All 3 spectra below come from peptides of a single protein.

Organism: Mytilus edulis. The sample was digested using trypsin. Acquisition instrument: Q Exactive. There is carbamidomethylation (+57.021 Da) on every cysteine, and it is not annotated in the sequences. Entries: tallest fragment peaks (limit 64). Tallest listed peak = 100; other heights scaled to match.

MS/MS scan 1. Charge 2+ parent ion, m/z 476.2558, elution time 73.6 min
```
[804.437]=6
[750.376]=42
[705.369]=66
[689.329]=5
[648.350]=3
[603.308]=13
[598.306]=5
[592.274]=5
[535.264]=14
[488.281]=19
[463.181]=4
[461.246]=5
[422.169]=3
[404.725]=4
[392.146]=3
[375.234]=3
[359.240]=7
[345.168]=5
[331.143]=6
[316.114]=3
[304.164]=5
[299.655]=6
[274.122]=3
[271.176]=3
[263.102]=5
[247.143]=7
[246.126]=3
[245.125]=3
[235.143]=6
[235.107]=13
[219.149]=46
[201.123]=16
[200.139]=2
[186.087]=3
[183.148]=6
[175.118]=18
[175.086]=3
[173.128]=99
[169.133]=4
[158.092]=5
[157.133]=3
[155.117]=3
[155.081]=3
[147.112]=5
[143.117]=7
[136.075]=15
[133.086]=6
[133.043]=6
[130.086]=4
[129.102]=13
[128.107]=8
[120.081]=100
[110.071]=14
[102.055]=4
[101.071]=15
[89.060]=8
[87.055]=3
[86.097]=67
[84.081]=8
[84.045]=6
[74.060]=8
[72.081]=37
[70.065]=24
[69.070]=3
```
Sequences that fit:
1. FVGLCISR: 0.99
Peak annotations: 72.081 [immonium V], 86.097 [immonium L/I], 120.081 [immonium F], 133.043 [immonium C(cam)], 158.092 [y(1)-NH3], 173.128 [internal IS-CO], 175.118 [y(1)], 201.123 [internal IS], 219.149 [a(2)], 245.125 [y(2)-NH3], 246.126 [internal LC-CO], 247.143 [b(2)], 274.122 [internal LC], 304.164 [b(3)], 331.143 [internal GLC], 375.234 [y(3)], 535.264 [y(4)], 648.350 [y(5)], 705.369 [y(6)], 804.437 [y(7)]

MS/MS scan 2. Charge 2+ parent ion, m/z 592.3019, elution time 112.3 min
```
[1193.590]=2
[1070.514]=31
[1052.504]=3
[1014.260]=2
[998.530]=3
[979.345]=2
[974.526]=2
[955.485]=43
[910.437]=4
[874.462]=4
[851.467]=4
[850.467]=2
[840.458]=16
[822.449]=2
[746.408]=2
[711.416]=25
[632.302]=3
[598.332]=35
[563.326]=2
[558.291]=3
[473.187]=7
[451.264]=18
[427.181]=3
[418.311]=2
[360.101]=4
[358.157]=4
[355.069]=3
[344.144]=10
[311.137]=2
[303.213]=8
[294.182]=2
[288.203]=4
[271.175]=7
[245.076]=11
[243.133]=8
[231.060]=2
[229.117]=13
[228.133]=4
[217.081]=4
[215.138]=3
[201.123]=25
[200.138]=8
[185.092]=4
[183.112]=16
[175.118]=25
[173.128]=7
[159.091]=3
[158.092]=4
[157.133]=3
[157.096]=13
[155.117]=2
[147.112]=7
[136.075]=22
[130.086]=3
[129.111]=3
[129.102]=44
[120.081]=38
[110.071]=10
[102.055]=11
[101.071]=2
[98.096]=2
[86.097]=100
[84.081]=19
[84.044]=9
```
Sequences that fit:
1. LDDELFYLR: 0.99
Peak annotations: 84.044 [immonium E-H2O], 86.097 [immonium L/I], 102.055 [immonium E], 120.081 [immonium F], 136.075 [immonium Y], 158.092 [y(1)-NH3], 175.118 [y(1)], 201.123 [a(2)], 215.138 [internal EL-CO], 217.081 [internal DE-CO], 229.117 [b(2)], 231.060 [internal DD], 243.133 [internal EL], 245.076 [internal DE], 271.175 [y(2)-NH3], 288.203 [y(2)], 311.137 [internal FY], 344.144 [b(3)], 358.157 [internal DEL], 360.101 [internal DDE], 451.264 [y(3)], 473.187 [b(4)], 598.332 [y(4)], 711.416 [y(5)], 822.449 [y(6)-H2O], 840.458 [y(6)], 955.485 [y(7)], 1052.504 [y(8)-H2O], 1070.514 [y(8)]

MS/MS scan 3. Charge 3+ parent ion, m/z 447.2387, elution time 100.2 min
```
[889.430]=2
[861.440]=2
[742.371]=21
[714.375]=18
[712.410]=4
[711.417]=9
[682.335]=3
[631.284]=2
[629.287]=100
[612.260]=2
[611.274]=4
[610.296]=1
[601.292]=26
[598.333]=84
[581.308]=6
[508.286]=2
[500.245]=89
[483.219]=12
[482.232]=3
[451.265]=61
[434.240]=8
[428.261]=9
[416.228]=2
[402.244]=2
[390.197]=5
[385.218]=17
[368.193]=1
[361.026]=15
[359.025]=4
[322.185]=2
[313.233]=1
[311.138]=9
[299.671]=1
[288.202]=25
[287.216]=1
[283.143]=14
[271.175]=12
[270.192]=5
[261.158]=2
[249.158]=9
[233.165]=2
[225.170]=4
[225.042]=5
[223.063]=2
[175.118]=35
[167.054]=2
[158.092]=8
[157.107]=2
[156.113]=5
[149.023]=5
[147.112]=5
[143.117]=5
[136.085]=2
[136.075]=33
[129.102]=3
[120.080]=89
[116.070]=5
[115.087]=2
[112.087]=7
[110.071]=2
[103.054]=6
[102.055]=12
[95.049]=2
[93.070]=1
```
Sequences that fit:
1. RLDDELFYLR: 0.99
Peak annotations: 102.055 [immonium E], 112.087 [immonium R-NH3], 120.080 [immonium F], 136.075 [immonium Y], 157.107 [y(1)-H2O], 158.092 [y(1)-NH3], 175.118 [y(1)], 233.165 [internal LF-CO], 261.158 [internal LF], 270.192 [b(2)], 271.175 [y(2)-NH3], 283.143 [internal FY-CO], 288.202 [y(2)], 299.671 [y(4)^2], 311.138 [internal FY], 368.193 [b(3)-NH3], 385.218 [b(3)], 434.240 [y(3)-NH3], 451.265 [y(3)], 482.232 [b(4)-H2O], 483.219 [b(4)-NH3], 500.245 [b(4)], 581.308 [y(4)-NH3], 598.333 [y(4)], 601.292 [a(5)], 611.274 [b(5)-H2O], 612.260 [b(5)-NH3], 629.287 [b(5)], 711.417 [y(5)], 714.375 [a(6)], 742.371 [b(6)], 861.440 [a(7)], 889.430 [b(7)]

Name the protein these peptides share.
Large ribosomal subunit protein bL19m (MEDL_9361, A0A8S3QL13).

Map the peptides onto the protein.
FVGLCISR (129-136), RLDDELFYLR (178-187), LDDELFYLR (179-187).

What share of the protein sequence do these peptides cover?
18 of 299 residues covered (6%).